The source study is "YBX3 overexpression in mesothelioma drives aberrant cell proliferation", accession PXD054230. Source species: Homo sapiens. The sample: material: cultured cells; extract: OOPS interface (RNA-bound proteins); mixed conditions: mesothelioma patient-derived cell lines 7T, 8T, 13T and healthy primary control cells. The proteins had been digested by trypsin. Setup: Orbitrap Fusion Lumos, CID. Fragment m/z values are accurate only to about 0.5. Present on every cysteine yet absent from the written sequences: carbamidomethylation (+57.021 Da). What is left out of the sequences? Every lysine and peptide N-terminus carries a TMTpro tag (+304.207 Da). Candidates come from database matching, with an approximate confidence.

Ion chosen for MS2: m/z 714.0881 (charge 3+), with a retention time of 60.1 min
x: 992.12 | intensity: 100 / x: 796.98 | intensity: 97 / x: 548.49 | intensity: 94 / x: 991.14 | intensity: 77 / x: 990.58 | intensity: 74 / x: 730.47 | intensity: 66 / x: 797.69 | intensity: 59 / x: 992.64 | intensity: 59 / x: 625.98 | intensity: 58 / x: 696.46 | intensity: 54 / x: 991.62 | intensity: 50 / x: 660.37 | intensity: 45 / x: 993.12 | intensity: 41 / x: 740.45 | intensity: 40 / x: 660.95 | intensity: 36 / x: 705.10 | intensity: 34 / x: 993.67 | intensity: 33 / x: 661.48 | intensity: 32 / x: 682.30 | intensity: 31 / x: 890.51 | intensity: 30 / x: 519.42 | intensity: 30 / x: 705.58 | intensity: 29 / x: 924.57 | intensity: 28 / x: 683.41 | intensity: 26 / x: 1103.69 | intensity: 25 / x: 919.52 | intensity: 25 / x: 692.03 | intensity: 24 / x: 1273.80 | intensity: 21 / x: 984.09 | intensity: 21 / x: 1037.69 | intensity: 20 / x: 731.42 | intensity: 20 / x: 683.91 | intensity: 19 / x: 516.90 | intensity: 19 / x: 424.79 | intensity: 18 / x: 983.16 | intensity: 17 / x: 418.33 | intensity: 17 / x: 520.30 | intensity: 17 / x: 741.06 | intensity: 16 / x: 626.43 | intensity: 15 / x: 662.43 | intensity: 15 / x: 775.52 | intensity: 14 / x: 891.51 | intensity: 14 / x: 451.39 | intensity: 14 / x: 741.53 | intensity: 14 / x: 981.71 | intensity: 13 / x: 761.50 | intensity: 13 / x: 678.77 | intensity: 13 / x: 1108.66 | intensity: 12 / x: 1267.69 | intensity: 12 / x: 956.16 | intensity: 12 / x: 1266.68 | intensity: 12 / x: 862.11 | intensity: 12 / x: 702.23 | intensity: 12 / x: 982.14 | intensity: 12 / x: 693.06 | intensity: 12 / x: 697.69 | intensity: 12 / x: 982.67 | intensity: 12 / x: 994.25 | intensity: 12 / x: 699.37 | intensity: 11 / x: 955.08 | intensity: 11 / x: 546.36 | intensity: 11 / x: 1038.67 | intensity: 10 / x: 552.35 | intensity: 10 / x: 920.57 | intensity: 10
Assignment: IQN[+0.9840]NDNVGKPK 70%; IQNN[+0.9840]DNVGKPK 30%
The doubt is over which residue is modified.
Organism: Homo sapiens; Neutral mass: 2139.242 Da
Ions assigned (first sequence): 418.33 -> b1, 451.39 -> y1, 519.42 -> y4(2+), 546.36 -> b2, 548.49 -> y2, 552.35 -> b7(2+), 625.98 -> y6(2+), 740.45 -> y8(2+), 775.52 -> b4, 796.98 -> b9(2+), 862.11 -> y10(2+), 890.51 -> b5, 891.51 -> b5 M+1, 1037.69 -> y4, 1038.67 -> y4 M+1, 1103.69 -> b7